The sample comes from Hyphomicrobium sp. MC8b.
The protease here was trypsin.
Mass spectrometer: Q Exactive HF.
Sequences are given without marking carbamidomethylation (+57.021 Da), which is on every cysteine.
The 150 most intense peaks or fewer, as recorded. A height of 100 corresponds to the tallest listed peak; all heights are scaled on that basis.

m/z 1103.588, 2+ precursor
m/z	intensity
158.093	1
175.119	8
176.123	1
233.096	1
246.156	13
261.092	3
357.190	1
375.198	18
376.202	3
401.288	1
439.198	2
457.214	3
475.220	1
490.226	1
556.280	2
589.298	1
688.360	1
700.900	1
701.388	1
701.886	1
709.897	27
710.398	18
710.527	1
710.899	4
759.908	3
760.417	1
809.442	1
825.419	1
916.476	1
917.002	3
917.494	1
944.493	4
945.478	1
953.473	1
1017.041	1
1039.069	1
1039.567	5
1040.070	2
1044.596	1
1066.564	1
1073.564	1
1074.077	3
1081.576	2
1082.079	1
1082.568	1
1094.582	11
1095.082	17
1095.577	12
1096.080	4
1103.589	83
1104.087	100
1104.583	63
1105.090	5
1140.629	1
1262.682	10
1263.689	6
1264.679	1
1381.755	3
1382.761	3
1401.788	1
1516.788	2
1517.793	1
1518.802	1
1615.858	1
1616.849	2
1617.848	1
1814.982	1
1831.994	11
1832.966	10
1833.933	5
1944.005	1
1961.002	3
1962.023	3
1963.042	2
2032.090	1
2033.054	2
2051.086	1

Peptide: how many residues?
19 residues long.

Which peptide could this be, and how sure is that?
EMLTVVDRPVLQHVVDEAR, probability 99%

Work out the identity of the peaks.
parent^2+ M+1 = 1104.087, parent^2+ = 1103.589, parent^2+ M+2 = 1104.583, y12^2+ = 709.897, y3 = 375.198, y12^2+ M+1 = 710.398, parent-NH3^2+ = 1095.082, y2 = 246.156, parent-NH3^2+ M+1 = 1095.577, b16 = 1831.994, parent-H2O^2+ = 1094.582, y16 = 1832.966, y11 = 1262.682, y1 = 175.119, y11 M+1 = 1263.689, parent^2+ M+3 = 1105.090, y12^2+ M+2 = 710.899, b8 = 944.493, parent-NH3^2+ M+2 = 1096.080, b2 = 261.092, b12 = 1381.755, b12 M+1 = 1382.761, b17 = 1961.002, y3 M+1 = 376.202, b4-H2O = 457.214, y16^2+ = 917.002, b13^2+ = 759.908, b5-H2O = 556.280, y13-NH3 = 1516.788, a2 = 233.096, b16^2+ = 916.476, b14^2+ = 809.442, y12-H2O^2+ = 700.900, y8 = 953.473, y18^2+ = 1039.069, y5 = 589.298, y14-NH3 = 1615.858, y7 = 825.419, y12-NH3^2+ M+1 = 701.886, y12-NH3^2+ = 701.388, b17-NH3 = 1944.005, y13-NH3 M+1 = 1517.793, y9 = 1066.564, y13-NH3 M+2 = 1518.802, b16-NH3 = 1814.982, y4 = 490.226, y1 M+1 = 176.123, b18 = 2032.090, y12-NH3 = 1401.788, y3-H2O = 357.190, b10 = 1140.629, b4 = 475.220, y6 = 688.360, y1-NH3 = 158.093

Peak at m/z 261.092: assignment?
m/z: 261.092 | Ion: b2 | Description: the first 2 residues (EM), charge 1+

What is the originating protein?
UTP--glucose-1-phosphate uridylyltransferase (SAMN04488557_0563, A0A1I7MWC3, Hyphomicrobium facile), residues 32 to 50 (other genes whose proteins hold it: 1).